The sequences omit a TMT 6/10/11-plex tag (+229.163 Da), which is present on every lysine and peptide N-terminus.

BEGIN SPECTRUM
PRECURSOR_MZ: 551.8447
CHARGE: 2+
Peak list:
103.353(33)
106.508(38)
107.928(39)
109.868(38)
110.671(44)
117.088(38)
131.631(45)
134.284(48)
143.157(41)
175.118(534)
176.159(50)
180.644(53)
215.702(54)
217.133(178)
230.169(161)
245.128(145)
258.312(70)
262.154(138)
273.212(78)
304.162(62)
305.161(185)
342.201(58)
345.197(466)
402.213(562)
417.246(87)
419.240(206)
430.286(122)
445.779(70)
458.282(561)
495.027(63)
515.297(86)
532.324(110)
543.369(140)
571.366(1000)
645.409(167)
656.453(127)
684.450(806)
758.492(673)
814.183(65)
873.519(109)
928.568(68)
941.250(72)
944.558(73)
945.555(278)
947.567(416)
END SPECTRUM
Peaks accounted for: y1 (175.118) | y3 (419.240) | y4 (532.324) | y5 (645.409) | y6 (758.492) | b1 (345.197) | b2 (458.282) | b3 (571.366) | b4 (684.450) | b6 (928.568) | y2-NH3 (305.161) | y3-NH3 (402.213) | y4-NH3 (515.297) | a2 (430.286) | a3 (543.369) | a4 (656.453) | int. PF-CO (217.133) | int. PF (245.128) | intact tag (230.169)
Peptide call: DIILPFR
How sure: fair, 65%
Other possibilities: DILLPFR, speculative, 30%
Measured neutral mass: 1101.675 Da

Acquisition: organism=Canis lupus familiaris. Sample conditions: strain: MDCK-II. The protease used was trypsin. The mass spectrometer used for acquisition was Orbitrap Fusion Lumos.